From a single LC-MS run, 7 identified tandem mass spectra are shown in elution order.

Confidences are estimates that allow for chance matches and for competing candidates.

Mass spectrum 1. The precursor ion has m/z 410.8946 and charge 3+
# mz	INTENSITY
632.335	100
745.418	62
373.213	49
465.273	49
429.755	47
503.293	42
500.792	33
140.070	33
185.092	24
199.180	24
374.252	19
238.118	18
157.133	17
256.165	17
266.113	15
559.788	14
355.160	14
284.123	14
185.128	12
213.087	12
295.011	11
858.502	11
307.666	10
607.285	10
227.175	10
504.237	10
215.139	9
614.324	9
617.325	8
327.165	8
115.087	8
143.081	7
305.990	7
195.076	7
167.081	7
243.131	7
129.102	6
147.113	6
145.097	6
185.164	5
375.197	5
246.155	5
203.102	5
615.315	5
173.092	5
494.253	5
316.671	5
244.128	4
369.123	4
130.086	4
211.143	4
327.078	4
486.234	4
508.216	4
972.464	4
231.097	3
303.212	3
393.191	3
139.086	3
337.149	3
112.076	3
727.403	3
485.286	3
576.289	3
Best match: ETAALLEEARK (0.99)
Molecular formula: C52H91N15O19
Precursor error: +0.3 ppm
Peak identities:
- 115.09: internal AA-CO
- 129.10: y1-H2O
- 130.09: y1-NH3
- 143.08: internal AA
- 145.10: internal TA-CO
- 147.11: y1
- 157.13: internal AL-CO
- 173.09: internal TA
- 185.13: internal AL
- 199.18: internal LL-CO
- 203.10: a2
- 213.09: b2-H2O
- 215.14: internal LE-CO
- 227.18: internal LL
- 231.10: b2
- 243.13: internal LE
- 244.13: internal TAA
- 256.17: internal AAL
- 284.12: b3-H2O
- 303.21: y2
- 307.67: y5-H2O²⁺
- 316.67: y5²⁺
- 355.16: b4-H2O
- 373.21: y6²⁺
- 374.25: y3
- 429.76: y7²⁺
- 465.27: y8²⁺
- 485.29: y4-H2O
- 500.79: y9²⁺
- 503.29: y4
- 614.32: y5-H2O
- 632.34: y5
- 727.40: y6-H2O
- 745.42: y6
- 858.50: y7

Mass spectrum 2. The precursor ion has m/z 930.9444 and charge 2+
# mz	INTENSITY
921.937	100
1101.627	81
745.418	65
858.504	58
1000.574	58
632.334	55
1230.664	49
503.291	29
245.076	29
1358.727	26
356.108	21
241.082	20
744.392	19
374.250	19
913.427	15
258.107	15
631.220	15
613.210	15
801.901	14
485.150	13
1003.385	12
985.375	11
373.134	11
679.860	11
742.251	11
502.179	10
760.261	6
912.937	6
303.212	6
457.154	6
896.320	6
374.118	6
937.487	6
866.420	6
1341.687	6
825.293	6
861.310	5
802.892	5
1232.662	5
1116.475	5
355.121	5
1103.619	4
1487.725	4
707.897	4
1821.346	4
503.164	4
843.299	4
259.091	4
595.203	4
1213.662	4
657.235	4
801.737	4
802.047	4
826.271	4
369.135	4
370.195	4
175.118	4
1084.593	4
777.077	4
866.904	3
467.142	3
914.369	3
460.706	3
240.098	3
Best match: EEDEQETAALLEEARK (0.99)
Molecular formula: C76H125N21O33
Precursor error: -0.3 ppm
Peak identities:
- 240.10: internal EQ-H2O
- 241.08: b2-H2O
- 245.08: internal ED
- 258.11: internal EQ
- 259.09: b2
- 303.21: y2
- 355.12: internal DEQ-H2O
- 356.11: b3-H2O
- 373.13: internal DEQ
- 374.12: b3
- 374.25: y3
- 485.15: b4-H2O
- 502.18: internal EDEQ
- 503.16: b4
- 503.29: y4
- 613.21: b5-H2O
- 631.22: b5
- 632.33: y5
- 679.86: y12²⁺
- 742.25: b6-H2O
- 744.39: y13²⁺
- 745.42: y6
- 760.26: b6
- 801.90: y14²⁺
- 843.30: b7-H2O
- 858.50: y7
- 861.31: b7
- 866.42: y15²⁺
- 921.94: parent-H2O²⁺
- 985.38: b9-H2O
- 1000.57: y9
- 1003.39: b9
- 1084.59: y10-NH3
- 1101.63: y10
- 1116.48: b10
- 1230.66: y11
- 1341.69: y12-NH3
- 1358.73: y12

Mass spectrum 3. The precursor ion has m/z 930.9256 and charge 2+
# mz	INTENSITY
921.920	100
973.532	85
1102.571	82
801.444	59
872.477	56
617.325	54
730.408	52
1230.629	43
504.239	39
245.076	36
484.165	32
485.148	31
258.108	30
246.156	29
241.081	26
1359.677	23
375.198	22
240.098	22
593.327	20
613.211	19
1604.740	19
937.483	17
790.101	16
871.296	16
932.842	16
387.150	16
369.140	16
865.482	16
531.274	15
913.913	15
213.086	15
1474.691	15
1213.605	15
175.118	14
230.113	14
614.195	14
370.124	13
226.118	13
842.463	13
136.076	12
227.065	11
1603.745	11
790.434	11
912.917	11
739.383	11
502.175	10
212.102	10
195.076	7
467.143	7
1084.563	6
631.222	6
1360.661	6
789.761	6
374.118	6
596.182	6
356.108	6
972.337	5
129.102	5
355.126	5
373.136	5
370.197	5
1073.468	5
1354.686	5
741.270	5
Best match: QEEDEQETAALLEEAR (0.99)
Molecular formula: C75H121N21O34
Precursor error: -1.0 ppm
Peak identities:
- 175.12: y1
- 227.07: internal ED-H2O
- 230.11: a2
- 240.10: b2-H2O
- 241.08: b2-NH3
- 245.08: internal ED
- 246.16: y2
- 258.11: b2
- 355.13: internal DEQ-H2O
- 356.11: internal EED-H2O
- 369.14: b3-H2O
- 370.12: b3-NH3
- 373.14: internal DEQ
- 374.12: internal EED
- 375.20: y3
- 387.15: b3
- 484.17: b4-H2O
- 485.15: b4-NH3
- 502.18: b4
- 504.24: y4
- 613.21: b5-H2O
- 614.20: b5-NH3
- 617.33: y5
- 631.22: b5
- 730.41: y6
- 741.27: b6-H2O
- 801.44: y7
- 871.30: b7-NH3
- 872.48: y8
- 921.92: parent-H2O²⁺
- 972.34: b8-NH3
- 973.53: y9
- 1084.56: y10-H2O
- 1102.57: y10
- 1213.61: y11-NH3
- 1230.63: y11
- 1359.68: y12
- 1474.69: y13
- 1603.75: y14
- 1604.74: y14+i

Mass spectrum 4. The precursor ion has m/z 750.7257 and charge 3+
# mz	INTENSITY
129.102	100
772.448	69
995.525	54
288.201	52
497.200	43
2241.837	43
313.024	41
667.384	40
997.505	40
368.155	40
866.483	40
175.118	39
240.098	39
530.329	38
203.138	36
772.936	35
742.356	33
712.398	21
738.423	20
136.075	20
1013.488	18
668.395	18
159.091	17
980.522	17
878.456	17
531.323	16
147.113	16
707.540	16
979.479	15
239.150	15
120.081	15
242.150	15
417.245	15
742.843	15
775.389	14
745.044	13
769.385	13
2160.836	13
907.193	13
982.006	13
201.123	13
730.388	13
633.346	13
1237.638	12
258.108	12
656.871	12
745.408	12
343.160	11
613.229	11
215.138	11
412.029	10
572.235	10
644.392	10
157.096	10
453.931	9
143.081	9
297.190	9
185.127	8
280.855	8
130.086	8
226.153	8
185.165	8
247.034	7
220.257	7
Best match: KQLNDLWDQIEQAHLELR with an M+1 precursor (0.90)
Molecular formula: C99H157N29O31
Peak identities:
- 120.08: b2-H2O²⁺
- 159.09: imm(W)
- 175.12: y1
- 239.15: b2-H2O
- 288.20: y2
- 343.16: internal LND
- 417.25: y3
- 530.33: y4
- 667.38: y5
- 712.40: b6
- 738.42: y6
- 769.39: y12²⁺
- 866.48: y7
- 995.53: y8

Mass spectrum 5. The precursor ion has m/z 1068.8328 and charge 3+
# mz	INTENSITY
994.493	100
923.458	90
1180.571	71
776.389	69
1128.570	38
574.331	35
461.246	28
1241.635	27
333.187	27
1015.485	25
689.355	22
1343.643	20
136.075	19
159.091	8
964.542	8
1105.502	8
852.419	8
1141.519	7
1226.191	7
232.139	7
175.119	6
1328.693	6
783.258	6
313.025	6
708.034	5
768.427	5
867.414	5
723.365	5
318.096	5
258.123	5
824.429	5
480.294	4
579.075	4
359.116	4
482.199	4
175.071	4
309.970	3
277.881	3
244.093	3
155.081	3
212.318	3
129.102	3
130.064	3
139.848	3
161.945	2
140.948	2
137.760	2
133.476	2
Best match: GLSLHATGDYLLSSSDDQYWAFSDIQTGR with an M+1 precursor (0.85) or something else (0.15)
Molecular formula: C141H207N37O49
Peak identities:
- 136.08: imm(Y)
- 159.09: imm(W)
- 175.07: internal SS
- 175.12: y1
- 232.14: y2
- 244.09: internal DQ
- 258.12: internal WA
- 333.19: y3
- 461.25: y4
- 574.33: y5
- 689.36: y6
- 776.39: y7
- 824.43: a9
- 852.42: b9
- 923.46: y8
- 994.49: y9
- 1015.49: b10
- 1105.50: b20²⁺
- 1128.57: b11
- 1180.57: y10
- 1328.69: b13
- 1343.64: y11

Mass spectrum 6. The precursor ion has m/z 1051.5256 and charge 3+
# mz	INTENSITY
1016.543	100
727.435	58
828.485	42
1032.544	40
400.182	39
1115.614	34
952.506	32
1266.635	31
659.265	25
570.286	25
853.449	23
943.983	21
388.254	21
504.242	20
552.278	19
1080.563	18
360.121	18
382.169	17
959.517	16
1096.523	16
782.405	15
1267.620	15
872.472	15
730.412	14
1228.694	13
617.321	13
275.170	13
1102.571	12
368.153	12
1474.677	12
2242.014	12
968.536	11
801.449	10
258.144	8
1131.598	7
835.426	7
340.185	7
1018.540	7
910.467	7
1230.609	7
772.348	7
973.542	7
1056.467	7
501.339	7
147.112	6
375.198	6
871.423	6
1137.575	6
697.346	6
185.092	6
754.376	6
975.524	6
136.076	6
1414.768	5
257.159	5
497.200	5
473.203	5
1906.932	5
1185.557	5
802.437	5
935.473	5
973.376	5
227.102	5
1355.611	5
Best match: AVPSSQPSVVGAGEPM(ox)DLGELVGMTPEIIQK (0.90)
Molecular formula: C136H226N34O47S2
Precursor error: -7.3 ppm
Peak identities:
- 147.11: y1
- 185.09: internal PS
- 227.10: internal EP
- 257.16: y2-H2O
- 258.14: y2-NH3
- 275.17: y2
- 340.19: internal PEI
- 360.12: internal PM(ox)D
- 388.25: y3
- 400.18: internal PSSQ
- 473.20: internal PM(ox)DL
- 501.34: y4
- 552.28: b6-H2O
- 570.29: b6
- 659.27: internal PM(ox)DLGE
- 727.44: y6
- 754.38: b8
- 828.49: y7
- 835.43: b9-H2O
- 853.45: b9
- 935.47: b10-NH3
- 943.98: y17²⁺
- 952.51: b10
- 959.52: y8
- 1016.54: y9
- 1080.56: b12
- 1115.61: y10
- 1137.58: b13
- 1228.69: y11
- 1266.64: b14
- 1414.77: y13

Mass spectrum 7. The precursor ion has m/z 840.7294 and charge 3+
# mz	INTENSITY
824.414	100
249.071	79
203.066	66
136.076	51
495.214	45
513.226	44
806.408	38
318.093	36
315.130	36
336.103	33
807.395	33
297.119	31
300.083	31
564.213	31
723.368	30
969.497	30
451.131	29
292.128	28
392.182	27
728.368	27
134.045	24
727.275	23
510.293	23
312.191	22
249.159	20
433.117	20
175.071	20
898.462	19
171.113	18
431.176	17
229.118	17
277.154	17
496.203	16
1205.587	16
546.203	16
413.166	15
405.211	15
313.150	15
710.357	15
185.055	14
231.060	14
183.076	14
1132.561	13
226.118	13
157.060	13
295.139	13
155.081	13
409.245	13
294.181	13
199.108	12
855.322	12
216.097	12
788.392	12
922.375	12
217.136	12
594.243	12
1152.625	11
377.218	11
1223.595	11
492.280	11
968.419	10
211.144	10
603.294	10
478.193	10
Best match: EANPTPLTPGASSLSQLGAYLDSDD with an M+1 precursor (0.90)
Molecular formula: C107H167N27O43
Peak identities:
- 134.05: y1
- 136.08: imm(Y)
- 155.08: internal PG
- 157.06: internal SS-H2O
- 171.11: internal LG
- 175.07: internal SS
- 183.08: b2-H2O
- 185.06: internal DS-H2O
- 199.11: internal PT
- 203.07: internal DS
- 211.14: internal PL
- 216.10: internal SQ
- 226.12: internal PGA
- 229.12: internal LD
- 231.06: y2-H2O
- 249.07: y2
- 249.16: internal YL-CO
- 277.15: internal YL
- 292.13: internal GAY
- 294.18: internal TPL-H2O
- 295.14: internal NPT-H2O
- 297.12: b3-H2O
- 312.19: internal TPL
- 313.15: internal NPT
- 315.13: b3
- 318.09: y3-H2O
- 336.10: y3
- 392.18: internal YLD
- 405.21: internal LGAY
- 409.25: internal PTPL
- 431.18: internal LDSD
- 433.12: y4-H2O
- 451.13: y4
- 495.21: b5-H2O
- 496.20: b5-NH3
- 510.29: internal PTPLT
- 513.23: b5
- 546.20: y5-H2O
- 564.21: y5
- 723.37: b7
- 727.28: y6
- 806.41: b8-H2O
- 807.40: b8-NH3
- 824.41: b8
- 968.42: y9
- 1205.59: b13-H2O
- 1223.60: b13

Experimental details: The sample was taken from Homo sapiens. MS/MS fragmentation: HCD.